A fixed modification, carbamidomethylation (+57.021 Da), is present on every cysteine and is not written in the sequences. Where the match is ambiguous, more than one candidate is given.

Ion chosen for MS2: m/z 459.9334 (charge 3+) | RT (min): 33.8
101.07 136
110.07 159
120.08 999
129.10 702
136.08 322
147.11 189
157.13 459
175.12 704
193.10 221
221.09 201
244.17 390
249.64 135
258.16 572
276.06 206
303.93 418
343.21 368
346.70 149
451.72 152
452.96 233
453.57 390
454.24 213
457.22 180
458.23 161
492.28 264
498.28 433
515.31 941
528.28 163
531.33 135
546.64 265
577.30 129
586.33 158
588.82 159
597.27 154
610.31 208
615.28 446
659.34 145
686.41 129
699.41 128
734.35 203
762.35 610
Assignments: 101.07 Q immonium | 110.07 H immonium | 129.10 y1-H2O | 147.11 y1 | 157.13 a2 | 244.17 y2 | 346.70 b6^2 | 588.82 y10-NH3^2 | 686.41 y6
Likeliest peptide: ALKNHQLEVTPK - 90%
PTMs: none
Matched intensity: 20%
Cleavages seen: 3 of 11
From protein: Serine/threonine-protein kinase TAO3 (Taok3, Q8BYC6)
Likely interfering peptide: RGNEASFVPSRR [z=3] - 175.12 y1 | 457.22 b4 | 515.31 y4 | 615.28 b6 | 762.35 b7

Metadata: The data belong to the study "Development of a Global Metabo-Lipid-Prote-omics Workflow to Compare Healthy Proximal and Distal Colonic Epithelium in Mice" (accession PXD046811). The biological source of the sample is Mus musculus. The sample: genotype: wild type; health: healthy. Peptides were produced with trypsin as the protease. Data were collected with HCD fragmentation on Q Exactive HF-X.